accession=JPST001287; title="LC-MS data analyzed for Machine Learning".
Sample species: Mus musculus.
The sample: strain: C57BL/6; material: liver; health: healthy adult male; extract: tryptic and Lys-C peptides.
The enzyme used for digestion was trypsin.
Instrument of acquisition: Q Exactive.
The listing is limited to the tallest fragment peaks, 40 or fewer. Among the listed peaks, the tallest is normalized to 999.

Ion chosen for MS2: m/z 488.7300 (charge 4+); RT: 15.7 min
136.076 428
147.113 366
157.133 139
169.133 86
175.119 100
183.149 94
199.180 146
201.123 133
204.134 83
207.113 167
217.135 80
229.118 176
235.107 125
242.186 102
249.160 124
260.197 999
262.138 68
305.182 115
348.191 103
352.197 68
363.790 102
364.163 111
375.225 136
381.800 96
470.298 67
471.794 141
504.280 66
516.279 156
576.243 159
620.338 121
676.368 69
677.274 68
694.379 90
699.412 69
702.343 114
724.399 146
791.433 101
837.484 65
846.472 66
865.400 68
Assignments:
147.113: y1
204.134: y2
364.163: y3
576.243: y5
235.107: b2
348.191: b3
207.113: a2
136.076: imm(Y)
Likeliest peptide: AYLMSQPLAYHTPDC[Carbamidomethyl]GK (confidence 0.90)
Precursor error: -3.0 ppm; Explained intensity: 27%; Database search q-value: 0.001; Protein match: Betaine--homocysteine S-methyltransferase 1 (Bhmt, O35490); Position in protein: 242-258; Organism: Mus musculus; Order not fixed by the main ion series: A1-Y2, M4-T12, P13-D14